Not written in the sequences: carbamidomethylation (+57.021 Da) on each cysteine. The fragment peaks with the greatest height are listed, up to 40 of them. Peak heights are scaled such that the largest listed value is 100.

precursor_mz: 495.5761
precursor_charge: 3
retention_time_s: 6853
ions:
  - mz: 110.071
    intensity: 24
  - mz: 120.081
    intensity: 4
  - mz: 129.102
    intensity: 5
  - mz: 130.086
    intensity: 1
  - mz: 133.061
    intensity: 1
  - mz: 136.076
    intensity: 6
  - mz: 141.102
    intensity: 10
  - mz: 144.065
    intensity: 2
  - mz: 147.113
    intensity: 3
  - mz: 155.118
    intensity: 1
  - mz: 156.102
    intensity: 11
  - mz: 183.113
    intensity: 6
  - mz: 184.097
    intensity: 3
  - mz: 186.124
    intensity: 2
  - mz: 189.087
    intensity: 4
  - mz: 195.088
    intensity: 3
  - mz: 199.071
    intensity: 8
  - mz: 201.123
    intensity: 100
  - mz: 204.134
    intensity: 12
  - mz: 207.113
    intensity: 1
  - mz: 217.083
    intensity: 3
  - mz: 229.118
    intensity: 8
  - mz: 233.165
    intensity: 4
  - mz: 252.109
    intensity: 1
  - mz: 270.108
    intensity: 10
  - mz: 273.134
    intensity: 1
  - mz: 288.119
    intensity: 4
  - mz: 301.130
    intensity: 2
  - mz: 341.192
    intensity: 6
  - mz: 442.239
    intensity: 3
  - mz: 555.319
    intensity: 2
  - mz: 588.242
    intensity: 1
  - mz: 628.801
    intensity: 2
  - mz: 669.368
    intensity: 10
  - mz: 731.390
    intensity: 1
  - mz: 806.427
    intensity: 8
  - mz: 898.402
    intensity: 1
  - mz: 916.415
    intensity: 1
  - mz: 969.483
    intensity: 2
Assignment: DIDTAYHNLTHGK
Posterior probability: 99%
Runners-up: -
Modifications: none
Molecular formula: C64H97N19O22
Bond coverage: 9 of 12
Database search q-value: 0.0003
Precursor neutral mass: 1483.706 Da
Order taken from the database: D1-I2, D3-A5
Interpreted peaks: 147.113 (y1); 204.134 (y2); 341.192 (y3); 442.239 (y4); 555.319 (y5); 669.368 (y6); 806.427 (y7); 969.483 (y8); 628.801 (y11++); 229.118 (b2); 129.102 (y1-H2O); 130.086 (y1-NH3); 186.124 (y2-H2O); 201.123 (a2); 189.087 (internal DT-CO); 195.088 (internal HG); 199.071 (internal DT-H2O); 217.083 (internal DT); 252.109 (internal HN); 270.108 (internal DTA-H2O); 273.134 (internal YH-CO); 288.119 (internal DTA); 301.130 (internal YH); 110.071 (imm. H); 136.076 (imm. Y)

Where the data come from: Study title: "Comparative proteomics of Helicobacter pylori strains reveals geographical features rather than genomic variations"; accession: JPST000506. Conditions of this sample: organism: Helicobacter pylori. Proteolytic enzyme: trypsin.